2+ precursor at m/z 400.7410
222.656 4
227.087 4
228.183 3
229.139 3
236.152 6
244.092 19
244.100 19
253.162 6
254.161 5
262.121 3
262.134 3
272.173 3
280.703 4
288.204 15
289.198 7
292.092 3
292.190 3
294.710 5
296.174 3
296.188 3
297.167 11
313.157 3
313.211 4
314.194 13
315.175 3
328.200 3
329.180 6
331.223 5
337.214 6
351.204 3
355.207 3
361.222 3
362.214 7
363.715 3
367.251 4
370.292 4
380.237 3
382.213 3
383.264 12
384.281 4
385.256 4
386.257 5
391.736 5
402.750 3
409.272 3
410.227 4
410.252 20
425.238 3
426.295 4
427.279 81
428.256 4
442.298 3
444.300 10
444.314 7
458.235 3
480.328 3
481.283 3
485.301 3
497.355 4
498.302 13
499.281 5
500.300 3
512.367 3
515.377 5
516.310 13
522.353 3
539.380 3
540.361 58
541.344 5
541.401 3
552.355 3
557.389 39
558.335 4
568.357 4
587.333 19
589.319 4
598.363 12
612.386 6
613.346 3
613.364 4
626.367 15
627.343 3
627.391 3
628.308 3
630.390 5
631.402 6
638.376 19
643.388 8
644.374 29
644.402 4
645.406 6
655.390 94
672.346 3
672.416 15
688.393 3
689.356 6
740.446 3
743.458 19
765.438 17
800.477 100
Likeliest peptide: GADILRR
Estimated confidence: 99%
Other contenders: none found
Mods: none
Elemental formula: C33H61N13O10
Share of listed intensity explained: 53%
Backbone bonds with an ion: 6 of 6
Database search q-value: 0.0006
Observed mass: 799.467 Da
Residues whose order the peaks leave open: none
Matched peaks: 331.223 is y2 +RR | 444.300 is y3 +L | 557.389 is y4 +I | 672.416 is y5 +D | 743.458 is y6 +A | 244.092 is b3 +GAD | 626.367 is b6 +ILR | 313.211 is y2-H2O | 314.194 is y2-NH3 | 426.295 is y3-H2O | 427.279 is y3-NH3 | 539.380 is y4-H2O | 540.361 is y4-NH3 | 655.390 is y5-NH3 | 328.200 is y5-NH3++ | 363.715 is y6-NH3++ | 598.363 is a6 | 391.736 is precursor-H2O++ | 800.477 is precursor | 498.302 is DILR internal

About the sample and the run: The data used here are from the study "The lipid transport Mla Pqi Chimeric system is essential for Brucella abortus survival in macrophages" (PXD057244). The sample was taken from Brucella abortus. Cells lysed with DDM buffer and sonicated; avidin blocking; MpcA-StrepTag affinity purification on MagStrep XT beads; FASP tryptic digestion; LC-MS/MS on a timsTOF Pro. Experimental condition: material: cell lysate; extract: Strep-tag affinity pull-down of MpcA (MagStrep XT beads). Digestion of the proteins employed trypsin. Acquisition instrument: timsTOF Pro.